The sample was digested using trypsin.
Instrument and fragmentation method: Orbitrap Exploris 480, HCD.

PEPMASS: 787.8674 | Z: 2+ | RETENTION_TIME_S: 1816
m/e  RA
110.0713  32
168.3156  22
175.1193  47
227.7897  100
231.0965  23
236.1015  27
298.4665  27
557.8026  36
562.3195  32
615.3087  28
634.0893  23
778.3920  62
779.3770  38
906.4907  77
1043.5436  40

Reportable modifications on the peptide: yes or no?
Modifications to report: none.

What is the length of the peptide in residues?
13 amino acid residues.

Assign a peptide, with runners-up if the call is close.
TEDDAHKSEHLHR
How sure: 0.99

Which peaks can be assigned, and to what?
906.4907: y7
778.3920: y6
175.1193: y1
1043.5436: y8
557.8026: y9(2+)
562.3195: y4
110.0713: Imm-H
615.3087: y10(2+)
231.0965: b2

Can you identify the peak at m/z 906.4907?
m/z 906.4907 is identified as y7, representing the last 7 residues (KSEHLHR), charge 1+.